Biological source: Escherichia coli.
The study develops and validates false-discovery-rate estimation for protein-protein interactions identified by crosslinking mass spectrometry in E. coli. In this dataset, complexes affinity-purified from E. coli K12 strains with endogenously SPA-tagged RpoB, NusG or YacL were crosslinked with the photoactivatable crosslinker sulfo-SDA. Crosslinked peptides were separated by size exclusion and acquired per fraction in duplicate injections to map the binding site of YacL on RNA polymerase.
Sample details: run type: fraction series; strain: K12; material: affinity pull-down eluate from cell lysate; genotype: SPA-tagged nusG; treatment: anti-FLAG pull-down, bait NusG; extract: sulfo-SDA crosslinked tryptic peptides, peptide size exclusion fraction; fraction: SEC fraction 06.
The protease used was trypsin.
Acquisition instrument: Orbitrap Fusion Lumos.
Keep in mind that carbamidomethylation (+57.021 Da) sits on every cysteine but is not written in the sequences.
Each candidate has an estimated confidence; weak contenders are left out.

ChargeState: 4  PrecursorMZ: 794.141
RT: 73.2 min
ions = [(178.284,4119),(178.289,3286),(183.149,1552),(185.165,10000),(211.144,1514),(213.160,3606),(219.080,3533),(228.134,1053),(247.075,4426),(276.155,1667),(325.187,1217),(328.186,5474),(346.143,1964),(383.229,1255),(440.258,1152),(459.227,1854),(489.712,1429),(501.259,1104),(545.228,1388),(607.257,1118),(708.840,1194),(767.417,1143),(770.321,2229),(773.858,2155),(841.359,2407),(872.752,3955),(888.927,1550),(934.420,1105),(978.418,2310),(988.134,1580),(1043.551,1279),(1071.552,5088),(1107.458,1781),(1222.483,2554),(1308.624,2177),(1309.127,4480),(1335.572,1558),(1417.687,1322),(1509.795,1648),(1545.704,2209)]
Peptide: LVDMVPEELRDIFAPLIDEHAYSDEEK
Est. probability: 0.99
Mods: none | Theoretical neutral mass: 3172.5274 Da | Bond coverage: 13 of 26 | Protein match: 5'-deoxynucleotidase YfbR (yfbR, Q8XCV3) | Residues: 104-130 | Protein's organism: Escherichia coli | Measured neutral mass: 3172.535 Da | Order not shown by the fragments: L1-V2, P6-A14, P15-L16, S23-E25, E26-K27
Marked peaks:
* 183.149 = internal PL-CO
* 185.165 = a2
* 211.144 = internal PL
* 213.160 = b2
* 219.080 = internal DM-CO
* 247.075 = internal DM
* 276.155 = y2
* 328.186 = b3
* 346.143 = internal VDM
* 459.227 = b4
* 489.712 = y8(2+)
* 545.228 = y9-H2O(2+)
* 607.257 = y5
* 770.321 = y6
* 841.359 = y7
* 872.752 = y22(3+)
* 978.418 = y8
* 1107.458 = y9
* 1222.483 = y10
* 1308.624 = y22(2+)
* 1309.127 = y22(2+)+i
* 1335.572 = y11
* 1545.704 = y13